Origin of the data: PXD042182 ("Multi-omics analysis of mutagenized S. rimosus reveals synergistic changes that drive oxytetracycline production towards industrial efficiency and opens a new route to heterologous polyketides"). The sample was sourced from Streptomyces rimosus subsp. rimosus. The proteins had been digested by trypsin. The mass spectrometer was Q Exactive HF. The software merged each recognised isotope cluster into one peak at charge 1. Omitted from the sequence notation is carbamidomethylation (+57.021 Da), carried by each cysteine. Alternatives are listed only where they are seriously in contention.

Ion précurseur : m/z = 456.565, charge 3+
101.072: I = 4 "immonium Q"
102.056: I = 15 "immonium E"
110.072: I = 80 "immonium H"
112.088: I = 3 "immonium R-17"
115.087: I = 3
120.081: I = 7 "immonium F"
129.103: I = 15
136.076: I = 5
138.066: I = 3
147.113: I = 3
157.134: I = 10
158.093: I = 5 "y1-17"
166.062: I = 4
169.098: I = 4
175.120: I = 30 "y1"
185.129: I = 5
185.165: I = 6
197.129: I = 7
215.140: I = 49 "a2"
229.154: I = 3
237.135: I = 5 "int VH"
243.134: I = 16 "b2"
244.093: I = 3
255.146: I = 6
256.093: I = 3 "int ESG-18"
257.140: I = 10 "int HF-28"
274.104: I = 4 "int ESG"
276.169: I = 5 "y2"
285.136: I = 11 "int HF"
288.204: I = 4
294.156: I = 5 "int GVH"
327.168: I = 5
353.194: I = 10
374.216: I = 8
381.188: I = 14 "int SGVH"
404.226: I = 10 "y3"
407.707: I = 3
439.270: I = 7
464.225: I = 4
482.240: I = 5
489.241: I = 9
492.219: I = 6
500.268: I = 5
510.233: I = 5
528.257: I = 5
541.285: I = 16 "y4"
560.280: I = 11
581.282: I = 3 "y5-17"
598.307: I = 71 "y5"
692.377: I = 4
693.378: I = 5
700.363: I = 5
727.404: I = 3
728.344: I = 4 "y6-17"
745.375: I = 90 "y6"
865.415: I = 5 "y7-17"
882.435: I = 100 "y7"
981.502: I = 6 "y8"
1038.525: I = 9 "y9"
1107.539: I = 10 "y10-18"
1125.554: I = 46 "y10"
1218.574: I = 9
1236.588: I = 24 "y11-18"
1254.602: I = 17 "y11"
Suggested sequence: LESGVHFGHQTR
Match confidence: 99%
Modified residues: none; Molecular formula: C59H90N20O18; Explained intensity: 78%; Bond coverage: 11 of 11; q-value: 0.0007; From protein: Small ribosomal subunit protein uS2 (rpsB, A0ABY3Z2H7); Location: 10-21; Protein's organism: Streptomyces rimosus; Precursor neutral mass: 1366.673 Da; Peptide ends: one end was not made by the enzyme; Residues whose order the peaks leave open: none